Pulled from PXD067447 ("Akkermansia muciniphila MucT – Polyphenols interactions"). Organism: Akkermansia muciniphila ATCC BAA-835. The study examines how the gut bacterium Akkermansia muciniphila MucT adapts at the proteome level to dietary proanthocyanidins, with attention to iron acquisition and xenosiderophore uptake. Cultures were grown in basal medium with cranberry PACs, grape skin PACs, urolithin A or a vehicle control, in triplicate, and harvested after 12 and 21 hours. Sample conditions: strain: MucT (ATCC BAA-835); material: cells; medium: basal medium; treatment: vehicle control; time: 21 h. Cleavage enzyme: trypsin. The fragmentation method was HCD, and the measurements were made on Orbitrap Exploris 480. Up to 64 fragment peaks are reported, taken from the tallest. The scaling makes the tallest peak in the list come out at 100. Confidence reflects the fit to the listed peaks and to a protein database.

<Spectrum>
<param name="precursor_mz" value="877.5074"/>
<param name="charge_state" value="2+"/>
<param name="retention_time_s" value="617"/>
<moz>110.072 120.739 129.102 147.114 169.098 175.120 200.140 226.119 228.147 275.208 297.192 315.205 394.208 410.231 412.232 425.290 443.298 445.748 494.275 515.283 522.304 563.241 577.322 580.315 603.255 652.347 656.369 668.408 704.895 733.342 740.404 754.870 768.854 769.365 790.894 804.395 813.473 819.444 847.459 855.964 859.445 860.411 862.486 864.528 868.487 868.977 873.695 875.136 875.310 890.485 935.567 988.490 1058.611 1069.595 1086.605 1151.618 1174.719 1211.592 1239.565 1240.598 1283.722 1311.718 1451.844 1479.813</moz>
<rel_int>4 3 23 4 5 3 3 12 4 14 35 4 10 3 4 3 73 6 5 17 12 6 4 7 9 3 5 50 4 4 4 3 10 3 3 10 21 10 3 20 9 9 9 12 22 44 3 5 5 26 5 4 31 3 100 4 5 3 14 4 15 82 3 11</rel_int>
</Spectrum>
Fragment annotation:
1086.605 → b12
1311.718 → b14
443.298 → y4
668.408 → y6
868.977 → precursor-NH3 2+
297.192 → PAK internal
1058.611 → a12
890.485 → b10
129.102 → y1-H2O
868.487 → precursor-H2O 2+
1283.722 → a14
275.208 → y2
522.304 → PQPAK internal
864.528 → y8
226.119 → PQ internal
1479.813 → b16
394.208 → PQPA internal
819.444 → b9
862.486 → a10
580.315 → b6
445.748 → b10 2+
935.567 → y9
169.098 → AP internal
656.369 → b14 2+
494.275 → b11 2+
228.147 → b2
147.114 → y1
740.404 → b16 2+
412.232 → b4
704.895 → b15 2+
410.231 → b9 2+
200.140 → AK internal
425.290 → y4-H2O
1069.595 → b12-NH3
Shortlist:
1. RAPSPAPAAAPVPQPAKK: near certain, 99%
Chemical formula: C79H132N24O21
Calculated mass: 1752.9999 Da
Mass error: +0.2 ppm
Species: Akkermansia muciniphila
Measured neutral mass: 1753.000 Da
Residues whose order the peaks leave open: R1-A2, P3-S4, P5-A6, P7-A9, P13-Q14